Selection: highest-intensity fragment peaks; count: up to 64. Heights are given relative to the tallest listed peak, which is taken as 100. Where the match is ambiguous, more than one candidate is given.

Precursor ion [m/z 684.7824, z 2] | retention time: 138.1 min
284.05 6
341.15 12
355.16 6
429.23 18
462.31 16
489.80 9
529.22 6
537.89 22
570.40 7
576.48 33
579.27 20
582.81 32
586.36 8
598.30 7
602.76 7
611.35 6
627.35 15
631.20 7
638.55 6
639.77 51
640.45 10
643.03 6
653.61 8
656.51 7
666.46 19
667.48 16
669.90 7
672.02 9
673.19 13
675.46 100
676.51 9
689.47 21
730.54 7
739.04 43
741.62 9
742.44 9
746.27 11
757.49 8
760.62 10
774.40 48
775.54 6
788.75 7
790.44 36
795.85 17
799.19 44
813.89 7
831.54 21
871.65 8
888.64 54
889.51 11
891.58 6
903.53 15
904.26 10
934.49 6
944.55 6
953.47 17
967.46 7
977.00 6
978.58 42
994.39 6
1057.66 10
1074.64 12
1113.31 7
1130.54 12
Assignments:
y5	570.40
y6 +G	627.35
y7 +Y	790.44
b4	579.27
b5 +Y	742.44
b9	1130.54
precursor-H2O^2	675.46
Proposed sequence: DYNWYGSMIGY
Est. probability: 90%
Mods: none
Elemental formula: C64H81N13O19S
Monoisotopic mass: 1367.5492 Da
Precursor mass error: +0.7 ppm
Matched intensity: 19%
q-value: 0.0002
Precursor neutral mass: 1367.550 Da
Residues whose order the peaks leave open: D1-W4, S7-I9, G10-Y11

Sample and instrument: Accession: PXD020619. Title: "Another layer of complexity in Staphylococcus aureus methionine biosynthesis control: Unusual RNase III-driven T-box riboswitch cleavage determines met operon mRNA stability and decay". Sample: Staphylococcus aureus subsp. aureus str. Newman. The sample: strain: Newman; material: cells; medium: chemically defined medium without methionine; treatment: methionine addition after methionine deprivation; dose: 10 mM methionine; time: 240 min after methionine addition; method: Orbitrap Elite, label-free. The digesting enzyme was trypsin. Fragment ions were generated by CID. The fragment scans are low resolution (about ±0.5 m/z).